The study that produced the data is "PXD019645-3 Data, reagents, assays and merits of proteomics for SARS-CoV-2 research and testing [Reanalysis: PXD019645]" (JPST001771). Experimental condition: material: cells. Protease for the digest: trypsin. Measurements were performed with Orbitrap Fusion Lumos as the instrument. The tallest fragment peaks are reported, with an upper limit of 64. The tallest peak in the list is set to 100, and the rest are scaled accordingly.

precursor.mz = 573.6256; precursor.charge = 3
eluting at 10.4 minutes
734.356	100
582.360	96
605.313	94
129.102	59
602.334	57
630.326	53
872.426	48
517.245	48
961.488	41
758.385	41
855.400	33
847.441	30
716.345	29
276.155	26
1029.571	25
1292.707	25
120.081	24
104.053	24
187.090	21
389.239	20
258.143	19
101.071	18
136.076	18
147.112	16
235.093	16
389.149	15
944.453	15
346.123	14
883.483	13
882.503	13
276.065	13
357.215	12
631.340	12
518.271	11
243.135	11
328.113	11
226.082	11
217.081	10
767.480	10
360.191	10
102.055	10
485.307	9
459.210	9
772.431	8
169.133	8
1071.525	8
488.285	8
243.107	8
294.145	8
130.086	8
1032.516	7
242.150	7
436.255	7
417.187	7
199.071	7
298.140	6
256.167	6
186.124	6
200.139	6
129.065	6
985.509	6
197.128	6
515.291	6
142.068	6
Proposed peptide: KLDC(+57.02)IQNLESEIEK (0.99)
Elemental formula: C72H123N19O27S
Theoretical neutral mass: 1717.8557 Da
Error: -0.4 ppm
Share of listed intensity explained: 67%
Cleavages seen: 10 of 13
Precursor neutral mass: 1717.855 Da
Residues whose order the peaks leave open: K1-D3, S10-E11
Explained peaks:
- 147.112: y1+
- 276.155: y2+
- 389.239: y3+
- 605.313: y5+
- 734.356: y6+
- 847.441: y7+
- 961.488: y8+
- 357.215: b3+
- 517.245: b4+
- 630.326: b5+
- 758.385: b6+
- 872.426: b7+
- 985.509: b8+
- 129.102: y1-H2O+
- 130.086: y1-NH3+
- 258.143: y2-H2O+
- 716.345: y6-H2O+
- 944.453: y8-NH3+
- 1071.525: y9-H2O+
- 855.400: b7-NH3+
- 602.334: a5+
- 199.071: int ES-H2O
- 217.081: int ES
- 242.150: int IQ
- 243.107: int QN
- 243.135: int LE
- 276.065: int DC(+57.02)
- 328.113: int ESE-H2O
- 346.123: int ESE
- 389.149: int LDC(+57.02)
- 459.210: int LESE
- 101.071: immonium Q
- 102.055: immonium E